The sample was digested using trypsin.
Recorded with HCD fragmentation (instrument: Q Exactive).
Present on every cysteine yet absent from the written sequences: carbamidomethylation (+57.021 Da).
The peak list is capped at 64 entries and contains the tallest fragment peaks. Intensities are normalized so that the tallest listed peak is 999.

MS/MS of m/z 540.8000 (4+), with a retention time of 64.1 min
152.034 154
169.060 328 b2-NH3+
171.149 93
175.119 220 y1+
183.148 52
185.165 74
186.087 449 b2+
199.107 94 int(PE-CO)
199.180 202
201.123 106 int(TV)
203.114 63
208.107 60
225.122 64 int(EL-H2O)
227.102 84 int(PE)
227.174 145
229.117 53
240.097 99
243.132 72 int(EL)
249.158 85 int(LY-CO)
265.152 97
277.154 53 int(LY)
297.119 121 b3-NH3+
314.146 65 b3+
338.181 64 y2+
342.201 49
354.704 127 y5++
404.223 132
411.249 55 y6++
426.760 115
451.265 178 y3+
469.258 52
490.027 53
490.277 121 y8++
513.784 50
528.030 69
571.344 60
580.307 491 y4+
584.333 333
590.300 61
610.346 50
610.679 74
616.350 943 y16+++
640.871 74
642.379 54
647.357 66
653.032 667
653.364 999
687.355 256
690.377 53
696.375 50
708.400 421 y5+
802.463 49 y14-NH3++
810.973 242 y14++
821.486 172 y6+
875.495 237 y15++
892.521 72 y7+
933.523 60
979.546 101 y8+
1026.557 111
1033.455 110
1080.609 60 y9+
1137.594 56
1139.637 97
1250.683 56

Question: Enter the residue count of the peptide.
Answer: The peptide has 19 residues.

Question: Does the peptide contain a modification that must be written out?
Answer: No modifications to list.

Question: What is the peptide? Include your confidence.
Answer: GQQPEAIRTVTSALKELYR
P(correct): 99%

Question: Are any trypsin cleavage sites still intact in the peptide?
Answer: Cleavage did not occur after R8 and K15; the total is 2.

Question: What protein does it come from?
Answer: EH domain-containing protein 2 (EHD2, Q9NZN4), residues 12 to 30.